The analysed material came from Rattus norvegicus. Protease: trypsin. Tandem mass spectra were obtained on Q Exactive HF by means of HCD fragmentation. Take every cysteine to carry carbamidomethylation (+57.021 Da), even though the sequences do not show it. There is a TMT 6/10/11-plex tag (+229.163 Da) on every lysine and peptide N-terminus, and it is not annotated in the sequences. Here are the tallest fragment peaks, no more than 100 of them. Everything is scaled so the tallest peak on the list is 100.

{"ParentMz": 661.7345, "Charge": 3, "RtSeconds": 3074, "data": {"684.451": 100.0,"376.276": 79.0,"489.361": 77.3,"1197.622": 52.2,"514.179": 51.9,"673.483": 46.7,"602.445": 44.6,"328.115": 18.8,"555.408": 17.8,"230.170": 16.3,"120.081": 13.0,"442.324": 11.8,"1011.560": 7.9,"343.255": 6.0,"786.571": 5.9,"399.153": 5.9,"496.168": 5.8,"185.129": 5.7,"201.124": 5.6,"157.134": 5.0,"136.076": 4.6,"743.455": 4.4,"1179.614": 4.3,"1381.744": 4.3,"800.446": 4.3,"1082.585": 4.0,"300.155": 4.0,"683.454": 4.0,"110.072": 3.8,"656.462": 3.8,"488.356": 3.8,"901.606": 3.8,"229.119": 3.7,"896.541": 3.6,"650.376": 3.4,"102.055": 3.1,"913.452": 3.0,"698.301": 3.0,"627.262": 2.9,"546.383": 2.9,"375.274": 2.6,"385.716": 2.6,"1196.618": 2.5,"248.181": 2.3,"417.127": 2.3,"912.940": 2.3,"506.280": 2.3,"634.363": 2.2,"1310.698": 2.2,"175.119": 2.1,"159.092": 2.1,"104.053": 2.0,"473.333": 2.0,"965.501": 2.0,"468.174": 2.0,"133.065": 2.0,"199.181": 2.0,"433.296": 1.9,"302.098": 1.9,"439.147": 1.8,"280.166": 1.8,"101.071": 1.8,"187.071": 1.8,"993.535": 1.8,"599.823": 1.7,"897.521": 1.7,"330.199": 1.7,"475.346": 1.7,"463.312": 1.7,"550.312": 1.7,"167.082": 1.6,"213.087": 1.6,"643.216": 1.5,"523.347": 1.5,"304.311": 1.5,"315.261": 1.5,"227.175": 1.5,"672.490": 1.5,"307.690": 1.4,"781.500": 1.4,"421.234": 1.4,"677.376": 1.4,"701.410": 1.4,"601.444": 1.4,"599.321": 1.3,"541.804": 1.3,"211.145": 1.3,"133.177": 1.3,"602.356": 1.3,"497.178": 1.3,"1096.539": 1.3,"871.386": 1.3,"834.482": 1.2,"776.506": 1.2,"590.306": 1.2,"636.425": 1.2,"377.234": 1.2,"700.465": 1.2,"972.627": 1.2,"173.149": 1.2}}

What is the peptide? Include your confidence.
LVLEPN(deam)DADIALLK
P(correct): 98%
Other contenders: nothing close

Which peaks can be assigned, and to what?
y1	376.276
y2	489.361
y3	602.445
y4	673.483
y5	786.571
y7	972.627
y10²⁺	650.376
b1	343.255
b2	442.324
b3	555.408
b4	684.451
b5	781.500
b6	896.541
b7	1011.560
b8	1082.585
b9	1197.622
b10	1310.698
b11	1381.744
y4-NH3	656.462
b9-H2O	1179.614
a1	315.261
int. IA-CO	157.134
int. IA	185.129
int. DA	187.071
int. LL-CO	199.181
int. DI-CO	201.124
int. PN(deam)	213.087
int. LL	227.175
int. DI	229.119
int. ADI	300.155
int. N(deam)DA	302.098
int. PN(deam)D	328.115
int. PN(deam)DA	399.153
int. N(deam)DAD	417.127
int. PN(deam)DAD	514.179
int. PN(deam)DADI	627.262
immonium E	102.055
whole tag	230.170

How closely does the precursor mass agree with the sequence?
The deviation from the calculated m/z of 661.7308 is +5.6 ppm.

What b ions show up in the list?
b1, b2, b3, b4, b5, b6, b7, b8, b9, b10 and b11.

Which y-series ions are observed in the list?
y1, y2, y3, y4, y5, y7 and y10.